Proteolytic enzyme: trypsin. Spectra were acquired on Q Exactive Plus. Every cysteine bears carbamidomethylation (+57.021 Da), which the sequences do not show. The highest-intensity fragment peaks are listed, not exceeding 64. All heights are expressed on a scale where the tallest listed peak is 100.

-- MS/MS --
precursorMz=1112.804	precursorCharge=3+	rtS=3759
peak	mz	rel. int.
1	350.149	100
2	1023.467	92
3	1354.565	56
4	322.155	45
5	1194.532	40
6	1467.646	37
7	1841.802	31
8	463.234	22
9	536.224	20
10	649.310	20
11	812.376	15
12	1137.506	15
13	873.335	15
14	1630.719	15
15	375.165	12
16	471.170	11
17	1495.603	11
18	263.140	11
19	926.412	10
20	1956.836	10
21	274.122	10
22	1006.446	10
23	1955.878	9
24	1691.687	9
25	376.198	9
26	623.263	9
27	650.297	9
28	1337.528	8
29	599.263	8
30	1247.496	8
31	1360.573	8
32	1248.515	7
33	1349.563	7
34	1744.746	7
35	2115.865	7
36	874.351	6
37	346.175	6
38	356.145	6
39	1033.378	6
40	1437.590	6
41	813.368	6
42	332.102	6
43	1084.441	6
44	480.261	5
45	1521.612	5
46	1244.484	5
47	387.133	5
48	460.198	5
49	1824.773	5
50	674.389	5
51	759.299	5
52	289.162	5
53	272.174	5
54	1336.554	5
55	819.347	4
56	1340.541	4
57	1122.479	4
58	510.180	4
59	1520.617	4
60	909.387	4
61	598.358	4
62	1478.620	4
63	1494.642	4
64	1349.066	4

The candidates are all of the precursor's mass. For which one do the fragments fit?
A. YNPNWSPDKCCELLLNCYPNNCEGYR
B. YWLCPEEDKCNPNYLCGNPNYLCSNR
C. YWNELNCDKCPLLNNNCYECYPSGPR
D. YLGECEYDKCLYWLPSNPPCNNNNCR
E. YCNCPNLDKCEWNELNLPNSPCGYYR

Option B.

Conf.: 99%
Interpreted peaks:
* 289.162 = y2
* 376.198 = y3
* 536.224 = y4
* 649.310 = y5
* 812.376 = y6
* 926.412 = y7
* 1023.467 = y8
* 1137.506 = y9
* 1194.532 = y10
* 1354.565 = y11
* 1467.646 = y12
* 1630.719 = y13
* 1744.746 = y14
* 1841.802 = y15
* 1955.878 = y16
* 2115.865 = y17
* 1122.479 = y18++
* 1437.590 = y23++
* 350.149 = b2
* 463.234 = b3
* 623.263 = b4
* 1495.603 = b11
* 909.387 = y7-NH3
* 1006.446 = y8-NH3
* 1336.554 = y11-H2O
* 1337.528 = y11-NH3
* 1824.773 = y15-NH3
* 1349.066 = y22-NH3++
* 322.155 = a2
* 274.122 = LC internal
* 332.102 = CGN internal
* 356.145 = PEE internal
* 375.165 = PNY internal
* 387.133 = CPE internal
* 460.198 = WLC internal
* 471.170 = PEED internal
* 599.263 = PEEDK internal
* 759.299 = PEEDKC internal
* 1349.563 = y22-NH3++ isotope